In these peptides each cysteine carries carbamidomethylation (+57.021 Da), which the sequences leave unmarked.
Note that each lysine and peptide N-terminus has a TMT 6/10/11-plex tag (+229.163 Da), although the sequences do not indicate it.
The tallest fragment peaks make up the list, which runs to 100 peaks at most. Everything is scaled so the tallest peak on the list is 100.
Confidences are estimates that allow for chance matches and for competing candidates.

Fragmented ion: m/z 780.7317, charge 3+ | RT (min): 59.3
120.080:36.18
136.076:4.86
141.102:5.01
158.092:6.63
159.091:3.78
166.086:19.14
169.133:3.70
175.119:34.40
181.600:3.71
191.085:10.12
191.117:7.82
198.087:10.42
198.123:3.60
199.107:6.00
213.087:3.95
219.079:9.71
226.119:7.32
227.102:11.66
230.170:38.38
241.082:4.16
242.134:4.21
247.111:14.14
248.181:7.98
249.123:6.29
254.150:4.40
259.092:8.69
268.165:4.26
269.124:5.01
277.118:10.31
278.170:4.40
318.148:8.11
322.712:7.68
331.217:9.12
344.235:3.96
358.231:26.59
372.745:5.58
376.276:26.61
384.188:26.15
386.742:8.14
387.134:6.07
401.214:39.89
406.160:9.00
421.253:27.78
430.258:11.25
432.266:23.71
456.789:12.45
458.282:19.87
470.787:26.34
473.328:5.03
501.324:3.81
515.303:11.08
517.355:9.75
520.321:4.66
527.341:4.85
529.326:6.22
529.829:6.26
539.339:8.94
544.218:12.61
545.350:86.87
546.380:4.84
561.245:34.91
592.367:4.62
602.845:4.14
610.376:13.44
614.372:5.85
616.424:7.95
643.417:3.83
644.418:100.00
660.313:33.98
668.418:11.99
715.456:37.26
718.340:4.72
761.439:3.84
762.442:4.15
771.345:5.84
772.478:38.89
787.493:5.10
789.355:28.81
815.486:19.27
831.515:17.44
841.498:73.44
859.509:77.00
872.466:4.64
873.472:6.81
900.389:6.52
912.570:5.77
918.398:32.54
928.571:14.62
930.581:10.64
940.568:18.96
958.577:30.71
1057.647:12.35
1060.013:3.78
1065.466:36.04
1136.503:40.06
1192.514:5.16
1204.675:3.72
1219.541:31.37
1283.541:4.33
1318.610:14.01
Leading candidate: TTLVAGSVVM[Oxidation]AFEEVCPER (high)
Chemical formula: C98[13C]4H167N24[15N]O33S2
Calculated monoisotopic mass: 2339.1704 Da
Matched intensity: 71%
Backbone bonds with an ion: 17 of 18
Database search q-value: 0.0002
Neutral mass: 2339.173 Da
Stretches of unproven order: P17-E18
Fragment ions:
175.119: y1 +R
401.214: y3 +PE
561.245: y4 +C
660.313: y5 +V
789.355: y6 +E
918.398: y7 +E
1065.466: y8 +F
1136.503: y9 +A
1283.541: y10 +M[Oxidation]
331.217: b1 +T
432.266: b2 +T
545.350: b3 +L
644.418: b4 +V
715.456: b5 +A
772.478: b6 +G
859.509: b7 +S
958.577: b8 +V
1057.647: b9 +V
1204.675: b10 +M[Oxidation]
158.092: y1-NH3
384.188: y3-NH3
544.218: y4-NH3
771.345: y6-H2O
900.389: y7-H2O
1219.541: y10-CH4SO
1318.610: y11-CH4SO
527.341: b3-H2O
841.498: b7-H2O
940.568: b8-H2O
517.355: a3
616.424: a4
831.515: a7
930.581: a8
191.085: internal M[Oxidation]A-CO
199.107: internal PE-CO
219.079: internal M[Oxidation]A
227.102: internal PE
241.082: internal EE-H2O
247.111: internal VM[Oxidation]
249.123: internal FE-CO
259.092: internal EE
277.118: internal FE
318.148: internal VM[Oxidation]A
387.134: internal CPE
406.160: internal FEE
120.080: F immonium
230.170: whole tag

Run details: The sample derives from Rattus norvegicus. The sample: material: whole brain. Proteolysis was carried out with trypsin. Spectra were acquired by HCD fragmentation; the instrument was Orbitrap Fusion.